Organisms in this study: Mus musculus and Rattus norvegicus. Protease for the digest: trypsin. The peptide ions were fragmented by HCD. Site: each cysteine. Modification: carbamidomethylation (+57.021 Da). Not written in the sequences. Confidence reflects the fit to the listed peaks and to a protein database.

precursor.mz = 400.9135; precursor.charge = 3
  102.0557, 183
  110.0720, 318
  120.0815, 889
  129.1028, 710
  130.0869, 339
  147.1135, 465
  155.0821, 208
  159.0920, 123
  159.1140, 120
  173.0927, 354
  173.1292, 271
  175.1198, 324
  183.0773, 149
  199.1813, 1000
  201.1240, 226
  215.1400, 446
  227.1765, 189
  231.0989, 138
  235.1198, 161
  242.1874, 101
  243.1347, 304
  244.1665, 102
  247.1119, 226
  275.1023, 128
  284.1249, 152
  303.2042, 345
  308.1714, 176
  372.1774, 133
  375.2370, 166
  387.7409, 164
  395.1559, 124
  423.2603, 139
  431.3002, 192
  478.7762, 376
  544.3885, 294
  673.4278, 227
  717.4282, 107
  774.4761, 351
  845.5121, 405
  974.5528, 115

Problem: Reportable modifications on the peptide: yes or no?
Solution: Nope.

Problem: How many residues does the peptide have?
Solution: Number of residues: 11.

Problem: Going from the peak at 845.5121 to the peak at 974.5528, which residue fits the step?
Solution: Between the peaks lies a gap of 129.0407, matching glutamate (E), for which the residue mass is 129.0426.

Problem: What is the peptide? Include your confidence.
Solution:
#1 LLEATELKGVK, 99%

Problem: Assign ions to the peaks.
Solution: 147.1135 y1 | 303.2042 y3 | 431.3002 y4 | 544.3885 y5 | 673.4278 y6 | 774.4761 y7 | 387.7409 y7++ | 845.5121 y8 | 423.2603 y8++ | 974.5528 y9 | 227.1765 b2 | 129.1028 y1-H2O | 130.0869 y1-NH3 | 478.7762 y9-H2O++ | 199.1813 a2 | 155.0821 int. AT-H2O | 173.0927 int. AT | 215.1400 int. LE-CO | 231.0989 int. TE | 242.1874 int. LK | 243.1347 int. LE | 102.0557 immonium E

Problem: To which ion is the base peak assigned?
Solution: The identity of the m/z 199.1813 peak is a2: the first 2 residues (LL), charge 1+, minus CO.

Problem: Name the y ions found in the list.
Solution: y1, y3, y4, y5, y6, y7, y8 and y9.

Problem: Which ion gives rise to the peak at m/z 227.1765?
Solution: The identity of the m/z 227.1765 peak is b2: the first 2 residues (LL), charge 1+.

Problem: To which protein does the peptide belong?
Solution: Spectrin alpha chain, non-erythrocytic 1 (Sptan1, P16086, Rattus norvegicus), residues 663 to 673; the same sequence is also encoded elsewhere (other genes: 2).